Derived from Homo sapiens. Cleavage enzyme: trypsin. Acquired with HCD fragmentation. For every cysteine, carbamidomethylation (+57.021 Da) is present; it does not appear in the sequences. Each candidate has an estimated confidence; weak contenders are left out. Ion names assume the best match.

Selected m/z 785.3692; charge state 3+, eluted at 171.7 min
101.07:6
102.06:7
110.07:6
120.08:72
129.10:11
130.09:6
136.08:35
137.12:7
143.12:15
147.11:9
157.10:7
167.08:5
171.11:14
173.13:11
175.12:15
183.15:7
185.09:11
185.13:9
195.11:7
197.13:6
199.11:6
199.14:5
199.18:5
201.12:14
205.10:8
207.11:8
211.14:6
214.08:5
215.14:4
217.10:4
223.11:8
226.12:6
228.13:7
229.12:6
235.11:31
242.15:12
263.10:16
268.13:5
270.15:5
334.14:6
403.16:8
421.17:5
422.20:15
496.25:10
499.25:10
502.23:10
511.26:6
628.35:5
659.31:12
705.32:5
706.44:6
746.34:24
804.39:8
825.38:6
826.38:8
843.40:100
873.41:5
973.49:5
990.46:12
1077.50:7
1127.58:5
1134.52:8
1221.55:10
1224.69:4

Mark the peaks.
* 175.12 = y1
* 496.25 = y4
* 659.31 = y5
* 746.34 = y6
* 843.40 = y7
* 422.20 = y7++
* 990.46 = y8
* 1077.50 = y9
* 1134.52 = y10
* 1221.55 = y11
* 825.38 = y15++
* 263.10 = b2
* 334.14 = b3
* 421.17 = b4
* 705.32 = b7
* 804.39 = b8
* 826.38 = y7-NH3
* 403.16 = b4-H2O
* 502.23 = b5-H2O
* 873.41 = b9-H2O
* 235.11 = a2
* 129.10 = internal GV-CO
* 157.10 = internal GV
* 167.08 = internal PS-H2O
* 173.13 = internal SL-CO
* 185.09 = internal PS
* 201.12 = internal SL
* 228.13 = internal VQ
* 101.07 = imm Q
* 102.06 = imm E
* 120.08 = imm F
* 136.08 = imm Y

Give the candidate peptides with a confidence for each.
1. N[Deamidated]FASVQGVSLESGSFPSYSAYR (prob. 0.99)

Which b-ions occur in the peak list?
b2, b3, b4, b7 and b8.

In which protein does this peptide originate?
Collagen alpha-1(XII) chain (COL12A1, Q99715), residues 2533 to 2554.

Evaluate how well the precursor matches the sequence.
Expected m/z 785.3694; deviation -0.2 ppm.